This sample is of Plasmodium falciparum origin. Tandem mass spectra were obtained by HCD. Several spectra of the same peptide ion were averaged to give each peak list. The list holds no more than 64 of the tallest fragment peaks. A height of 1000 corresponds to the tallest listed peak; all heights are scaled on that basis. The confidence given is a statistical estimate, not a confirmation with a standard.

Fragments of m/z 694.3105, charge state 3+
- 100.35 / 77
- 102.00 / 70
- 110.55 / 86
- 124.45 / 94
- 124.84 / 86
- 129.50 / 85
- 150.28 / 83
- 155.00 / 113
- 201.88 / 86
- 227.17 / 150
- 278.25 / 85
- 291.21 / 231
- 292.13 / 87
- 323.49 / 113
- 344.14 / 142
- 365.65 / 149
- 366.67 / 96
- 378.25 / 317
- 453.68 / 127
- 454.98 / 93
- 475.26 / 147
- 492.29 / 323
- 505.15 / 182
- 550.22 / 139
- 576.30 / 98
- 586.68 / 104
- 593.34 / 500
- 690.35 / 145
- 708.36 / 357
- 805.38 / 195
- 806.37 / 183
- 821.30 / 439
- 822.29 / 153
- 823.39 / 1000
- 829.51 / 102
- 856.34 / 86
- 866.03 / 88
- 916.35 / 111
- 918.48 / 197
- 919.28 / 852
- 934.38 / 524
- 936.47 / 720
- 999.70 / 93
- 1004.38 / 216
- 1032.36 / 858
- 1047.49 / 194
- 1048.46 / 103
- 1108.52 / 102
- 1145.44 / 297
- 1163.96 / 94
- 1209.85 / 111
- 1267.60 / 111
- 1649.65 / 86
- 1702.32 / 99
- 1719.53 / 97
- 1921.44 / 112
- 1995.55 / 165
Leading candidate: [+144.1021]-NMC[+57.0215]S[+79.9663]SDIILDDTNSK[+144.1021]
Match confidence: medium
Lower-ranked matches: [+144.1021]-NMC[+57.0215]SS[+79.9663]DIILDDTNSK[+144.1021] (very low)
Positional isomers that this scan does not fully resolve.
Explained peaks, assuming the first:
- internal II, 227.17
- y1, 291.21
- internal LDD, 344.14
- y2, 378.25
- y3-NH3, 475.26
- y3, 492.29
- b3, 550.22
- y4-NH3, 576.30
- y4, 593.34
- y5-H2O, 690.35
- y5, 708.36
- y6-H2O, 805.38
- y6-NH3, 806.37
- b6-H3PO4, 821.30
- y6, 823.39
- b6, 919.28
- b7-H3PO4, 934.38
- y7, 936.47
- b7, 1032.36
- b8, 1145.44